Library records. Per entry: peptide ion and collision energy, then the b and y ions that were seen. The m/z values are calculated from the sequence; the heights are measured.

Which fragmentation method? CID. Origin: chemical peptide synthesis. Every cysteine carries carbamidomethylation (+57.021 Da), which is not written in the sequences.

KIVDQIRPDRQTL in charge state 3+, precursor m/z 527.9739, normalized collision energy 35
456.282 5 b4; 499.791 2 y8 2+; 517.309 4 y4; 563.820 18 y9 2+
621.333 7 y10 2+; 670.868 51 y11 2+; 727.410 100 y12 2+; 729.389 3 y6

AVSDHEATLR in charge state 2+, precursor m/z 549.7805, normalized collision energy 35
171.113 4 b2; 175.119 6 y1; 258.145 3 b3; 288.203 4 y2
355.659 2 b7 2+; 363.698 53 y6 2+; 373.172 2 b4; 389.251 9 y3
406.183 2 b8 2+; 421.212 17 y7 2+; 460.288 34 y4; 462.725 5 b9 2+
464.728 100 y8 2+; 510.231 17 b5; 514.262 45 y9 2+; 589.330 41 y5
639.273 19 b6; 710.310 12 b7; 726.389 27 y6; 811.358 3 b8
841.416 11 y7; 924.442 5 b9; 928.448 48 y8

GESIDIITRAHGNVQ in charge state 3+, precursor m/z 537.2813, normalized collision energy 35
187.071 2 b2; 246.145 2 y2; 274.103 9 b3; 360.188 2 y3
387.187 4 b4; 417.209 1 y4; 441.731 3 y8 2+; 493.269 3 b9 2+
498.273 6 y9 2+; 502.214 3 b5; 528.788 3 b10 2+; 554.268 1 y5
554.815 7 y10 2+; 597.317 2 b11 2+; 612.328 31 y11 2+; 615.298 1 b6
625.305 19 y6; 668.870 39 y12 2+; 682.849 8 b13 2+; 712.386 16 y13 2+
732.384 100 b14 2+

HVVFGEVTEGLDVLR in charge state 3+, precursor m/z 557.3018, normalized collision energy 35
175.119 6 y1; 237.135 2 b2; 288.203 22 y2; 308.195 1 y5 2+
335.171 1 b6 2+; 336.203 3 b3; 384.706 20 b7 2+; 387.271 17 y3
401.227 10 y7 2+; 435.229 47 b8 2+; 451.751 36 y8 2+; 483.271 3 b4
499.751 25 b9 2+; 501.285 8 y9 2+; 502.298 56 y4; 528.261 42 b10 2+
540.293 6 b5; 584.803 28 b11 2+; 615.382 26 y5; 642.317 17 b12 2+
669.336 26 b6; 672.404 100 y6; 691.851 43 b13 2+; 717.385 2 y13 2+
748.393 42 b14 2+; 768.404 39 b7; 801.446 24 y7; 869.452 10 b8
902.494 14 y8; 998.494 2 b9; 1055.516 11 b10

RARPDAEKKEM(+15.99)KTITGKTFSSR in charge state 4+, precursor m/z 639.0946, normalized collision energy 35
298.667 80 b5 2+; 398.707 20 b7 2+; 462.754 20 b8 2+; 486.261 100 b12 3+
496.251 20 y4; 498.777 30 y9 2+; 519.944 20 b13 3+; 526.802 30 b9 2+
549.301 20 y10 2+; 557.638 70 b14 3+; 591.323 80 b10 2+; 596.326 10 b5
597.299 70 y5; 610.328 30 b16 3+; 613.349 10 y11 2+; 653.351 40 y17 3+
686.866 20 y12 2+; 725.394 20 y6; 728.888 10 b12 2+; 782.416 60 y7
835.954 20 b14 2+; 879.483 10 y15 2+; 883.463 80 y8; 979.522 50 y17 2+
996.547 30 y9; 1097.595 30 y10

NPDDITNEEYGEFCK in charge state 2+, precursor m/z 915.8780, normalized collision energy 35
307.143 8 y2; 327.130 2 b3; 442.157 18 b4; 454.212 28 y3
466.695 1 y7 2+; 555.241 21 b5; 583.254 10 y4; 638.761 9 y10 2+
640.276 58 y5; 656.289 14 b6; 695.303 2 y11 2+; 752.817 5 y12 2+
770.332 7 b7; 803.339 51 y6; 810.330 6 y13 2+; 858.857 76 y14 2+
899.374 28 b8; 932.382 38 y7; 1028.417 16 b9; 1061.424 31 y8
1175.467 56 y9; 1191.480 14 b10; 1248.501 5 b11; 1276.515 100 y10
1377.544 16 b12; 1389.599 19 y11; 1504.626 31 y12; 1524.613 6 b13
1619.653 5 y13; 1684.643 5 b14